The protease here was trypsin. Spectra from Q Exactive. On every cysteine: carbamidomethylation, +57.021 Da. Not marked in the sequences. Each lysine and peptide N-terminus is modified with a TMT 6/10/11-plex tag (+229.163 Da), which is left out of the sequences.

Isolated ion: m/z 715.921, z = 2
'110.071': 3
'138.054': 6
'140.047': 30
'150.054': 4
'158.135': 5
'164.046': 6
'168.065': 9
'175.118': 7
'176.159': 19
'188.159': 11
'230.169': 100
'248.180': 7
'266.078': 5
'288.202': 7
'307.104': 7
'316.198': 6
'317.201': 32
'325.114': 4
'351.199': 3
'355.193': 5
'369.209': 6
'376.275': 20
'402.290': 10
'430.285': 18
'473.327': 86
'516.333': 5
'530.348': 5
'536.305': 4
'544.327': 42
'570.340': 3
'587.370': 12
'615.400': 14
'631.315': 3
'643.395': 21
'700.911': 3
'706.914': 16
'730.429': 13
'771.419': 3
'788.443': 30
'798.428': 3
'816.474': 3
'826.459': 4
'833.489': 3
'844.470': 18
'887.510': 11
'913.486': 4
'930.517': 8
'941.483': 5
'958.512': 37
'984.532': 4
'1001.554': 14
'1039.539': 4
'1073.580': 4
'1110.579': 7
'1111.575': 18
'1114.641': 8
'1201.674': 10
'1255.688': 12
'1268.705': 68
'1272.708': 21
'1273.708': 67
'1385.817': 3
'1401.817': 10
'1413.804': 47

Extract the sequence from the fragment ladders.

Neutral mass 1429.827 Da (precursor m/z 715.921, 2+).

The y ions, taken from the C-terminus, build up from water plus a proton (19.018):
y1 376.275: +357.257 = K(+229.16)
y2 473.327: +97.052 = P
y3 587.370: +114.043 = N
y5 788.443: +201.073 = a mass that would fit N + S
y6 887.510: +99.067 = V
y7 1001.554: +114.044 = N
y8 1114.641: +113.087 = L/I
Delta (MH+ - last y): 316.19 = S with the terminal +229.16

b ions in order from the N-terminus, measured from a proton (1.007):
b1 317.201: +316.194 = S with the terminal +229.16
b2 430.285: +113.084 = L/I
b3 544.327: +114.042 = N
b4 643.395: +99.068 = V
b5 730.429: +87.034 = S
b6 844.470: +114.041 = N
b7 958.512: +114.042 = N
Whole peptide (MH+, less water) minus the last b ion: 454.31 = a mass that would fit K(+229.16) + P

The peptide matched here is SLNVSNNPK; its mass is calculated as 1429.829 Da. Caveat: nothing in these steps tells L from I.

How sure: 99%
Ions assigned: 376.275 is y1; 473.327 is y2; 587.370 is y3; 788.443 is y5; 887.510 is y6; 1001.554 is y7; 1114.641 is y8; 317.201 is b1; 430.285 is b2; 544.327 is b3; 643.395 is b4; 730.429 is b5; 844.470 is b6; 958.512 is b7; 570.340 is y3-NH3; 771.419 is y5-NH3; 984.532 is y7-NH3; 826.459 is b6-H2O; 941.483 is b7-NH3; 402.290 is a2; 516.333 is a3; 615.400 is a4; 816.474 is a6; 930.517 is a7; 706.914 is prec-H2O^2+; 230.169 is cleaved tag